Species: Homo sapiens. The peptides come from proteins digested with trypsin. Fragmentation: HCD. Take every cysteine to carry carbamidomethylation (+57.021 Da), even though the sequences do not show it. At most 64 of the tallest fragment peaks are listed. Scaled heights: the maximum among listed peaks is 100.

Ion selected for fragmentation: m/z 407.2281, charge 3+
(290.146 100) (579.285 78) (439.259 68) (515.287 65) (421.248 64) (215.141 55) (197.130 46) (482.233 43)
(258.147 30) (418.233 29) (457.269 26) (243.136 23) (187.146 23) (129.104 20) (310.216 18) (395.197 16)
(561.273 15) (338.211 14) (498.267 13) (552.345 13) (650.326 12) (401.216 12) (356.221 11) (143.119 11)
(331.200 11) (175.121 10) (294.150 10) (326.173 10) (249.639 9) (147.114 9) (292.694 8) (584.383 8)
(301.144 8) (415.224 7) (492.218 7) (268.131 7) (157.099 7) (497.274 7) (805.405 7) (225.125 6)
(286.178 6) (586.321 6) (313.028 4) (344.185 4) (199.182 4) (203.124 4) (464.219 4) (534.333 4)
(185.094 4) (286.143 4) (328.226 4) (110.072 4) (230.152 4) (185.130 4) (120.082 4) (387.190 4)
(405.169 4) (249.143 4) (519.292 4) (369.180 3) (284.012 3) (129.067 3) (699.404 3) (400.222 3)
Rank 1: EIITLAPSTM(ox)K - 0.99
Modified residues: oxidation on M10 | Molecular formula: C53H94N12O18S | Protein: Beta-actin-like protein 2 (ACTBL2, Q562R1) | Organism: Homo sapiens
Assigned peaks: 129.104 y_1-H2O, 147.114 y_1, 157.099 PS-CO internal, 185.094 PS internal, 185.130 LA internal, 215.141 a_2, 225.125 b_2-H2O, 230.152 y_2-CH4SO, 243.136 b_2, 258.147 y_5-CH4SO(2+), 268.131 PST-H2O internal, 286.143 PST internal, 286.178 TLA internal, 290.146 y_5(2+), 294.150 y_2, 328.226 a_3, 331.200 y_3-CH4SO, 338.211 b_3-H2O, 356.221 b_3, 395.197 y_3, 418.233 y_4-CH4SO, 439.259 b_4-H2O, 457.269 b_4, 464.219 y_4-H2O, 482.233 y_4, 515.287 y_5-CH4SO, 552.345 b_5-H2O, 561.273 y_5-H2O, 579.285 y_5, 586.321 y_6-CH4SO, 650.326 y_6